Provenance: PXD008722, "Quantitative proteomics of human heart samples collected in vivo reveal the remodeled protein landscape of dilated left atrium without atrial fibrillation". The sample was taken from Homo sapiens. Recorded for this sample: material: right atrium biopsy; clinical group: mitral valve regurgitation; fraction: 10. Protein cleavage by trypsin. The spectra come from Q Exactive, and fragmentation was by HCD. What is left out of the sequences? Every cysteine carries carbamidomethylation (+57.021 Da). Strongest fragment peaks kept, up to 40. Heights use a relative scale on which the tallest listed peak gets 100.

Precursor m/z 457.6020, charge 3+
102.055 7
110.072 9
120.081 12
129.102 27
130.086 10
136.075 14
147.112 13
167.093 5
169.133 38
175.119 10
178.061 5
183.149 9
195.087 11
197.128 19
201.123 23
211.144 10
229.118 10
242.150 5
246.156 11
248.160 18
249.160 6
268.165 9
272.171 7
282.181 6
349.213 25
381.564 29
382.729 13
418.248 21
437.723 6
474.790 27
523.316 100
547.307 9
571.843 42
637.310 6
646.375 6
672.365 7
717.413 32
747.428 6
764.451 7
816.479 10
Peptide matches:
1) VEPPLAPAPRPAR (firm)
Molecular formula: C62H103N19O16 | Mass error: +0.8 ppm | Bond coverage: 7 of 12 | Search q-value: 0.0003 | Protein: ADAMTS-like protein 4 (ADAMTSL4, Q6UY14) | Position in protein: 625-637 | Species: Homo sapiens | Observed mass: 1369.784 Da | Order taken from the database: V1-E2, P7-P11
Assignments: 175.119 (y1), 246.156 (y2), 764.451 (y7), 382.729 (y7++), 418.248 (y8++), 474.790 (y9++), 523.316 (y10++), 349.213 (y10+++), 571.843 (y11++), 381.564 (y11+++), 229.118 (b2), 747.428 (y7-NH3), 201.123 (a2), 183.149 (PL-CO internal), 211.144 (PL internal), 282.181 (PLA internal), 102.055 (E immonium)